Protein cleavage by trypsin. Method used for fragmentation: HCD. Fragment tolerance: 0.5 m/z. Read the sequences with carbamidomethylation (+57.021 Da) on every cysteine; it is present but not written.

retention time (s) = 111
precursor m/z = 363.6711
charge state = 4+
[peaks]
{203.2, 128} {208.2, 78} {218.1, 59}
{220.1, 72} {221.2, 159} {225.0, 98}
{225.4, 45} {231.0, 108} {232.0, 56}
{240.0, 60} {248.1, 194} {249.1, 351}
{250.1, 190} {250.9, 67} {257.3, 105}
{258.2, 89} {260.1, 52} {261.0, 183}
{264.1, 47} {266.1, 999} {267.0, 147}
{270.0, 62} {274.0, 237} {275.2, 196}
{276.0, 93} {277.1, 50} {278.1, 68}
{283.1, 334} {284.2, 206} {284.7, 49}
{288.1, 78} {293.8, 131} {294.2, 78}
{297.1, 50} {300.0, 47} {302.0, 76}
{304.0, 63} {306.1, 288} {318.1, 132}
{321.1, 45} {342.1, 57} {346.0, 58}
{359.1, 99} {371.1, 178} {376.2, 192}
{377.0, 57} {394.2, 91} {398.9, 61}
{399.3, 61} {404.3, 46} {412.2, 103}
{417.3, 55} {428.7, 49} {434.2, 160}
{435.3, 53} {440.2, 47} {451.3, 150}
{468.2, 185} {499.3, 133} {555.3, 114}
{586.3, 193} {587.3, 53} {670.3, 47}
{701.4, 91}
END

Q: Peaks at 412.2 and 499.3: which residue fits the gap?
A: gap=87.1; residue=serine (S); residue mass=87.0

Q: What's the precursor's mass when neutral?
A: 1450.655 Da = 4 × (m/z − 1.00728).

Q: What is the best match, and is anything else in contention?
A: HQQGQGDDSSHKK
How sure: confident

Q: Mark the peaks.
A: 275.2 = y2, 412.2 = y3, 499.3 = y4, 586.3 = y5, 293.8 = y5++, 701.4 = y6, 266.1 = b2, 451.3 = b4, 248.1 = b2-H2O, 249.1 = b2-NH3, 468.2 = b9-H2O++, 376.2 = b7++ or b3-H2O, 394.2 = b3 or y3-H2O, 587.3 = y5 isotope

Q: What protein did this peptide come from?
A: Dual specificity tyrosine-phosphorylation-regulated kinase 1A (DYRK1A, Q13627), residues 119 to 131.

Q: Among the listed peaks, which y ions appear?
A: y2, y3, y4, y5 and y6.

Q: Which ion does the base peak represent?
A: The ion b2 gives the peak at m/z 266.1; it corresponds to the first 2 residues (HQ), charge 1+.

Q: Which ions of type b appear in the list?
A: b2 and b4.